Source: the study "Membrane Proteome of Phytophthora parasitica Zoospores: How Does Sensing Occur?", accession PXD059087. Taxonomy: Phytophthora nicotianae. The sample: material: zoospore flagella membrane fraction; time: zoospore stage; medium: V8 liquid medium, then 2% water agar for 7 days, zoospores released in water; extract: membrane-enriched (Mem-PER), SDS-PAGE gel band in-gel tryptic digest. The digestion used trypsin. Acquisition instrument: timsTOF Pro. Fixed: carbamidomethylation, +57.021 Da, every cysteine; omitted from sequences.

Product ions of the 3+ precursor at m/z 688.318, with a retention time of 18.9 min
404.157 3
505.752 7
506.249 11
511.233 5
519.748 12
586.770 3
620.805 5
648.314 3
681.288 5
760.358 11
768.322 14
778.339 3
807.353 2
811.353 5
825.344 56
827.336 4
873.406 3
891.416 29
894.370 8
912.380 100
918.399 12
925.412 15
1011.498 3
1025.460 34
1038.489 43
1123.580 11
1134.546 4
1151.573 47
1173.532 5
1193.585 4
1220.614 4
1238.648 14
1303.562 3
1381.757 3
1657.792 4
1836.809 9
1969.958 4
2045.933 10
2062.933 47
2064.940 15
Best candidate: INPHNPSMFISGSCDSTAK (highly likely, 90%)
Monoisotopic mass: 2061.9248 Da
Intensity explained: 76%
Bond coverage: 8 of 18
Neutral mass: 2061.932 Da
Specificity: one end was not made by the enzyme
Order not fixed by the main ion series: I1-N2, P3-S7, C14-K19
Annotation:
681.288 → y6
768.322 → y7
825.344 → y8
912.380 → y9
1025.460 → y10
586.770 → y11^2
1303.562 → y12
918.399 → y17^2
891.416 → b8
1038.489 → b9
519.748 → b9^2
1151.573 → b10
648.314 → b12^2
894.370 → y9-H2O
873.406 → b8-H2O
511.233 → b9-NH3^2
1134.546 → b10-NH3
1123.580 → a10
2062.933 → precursor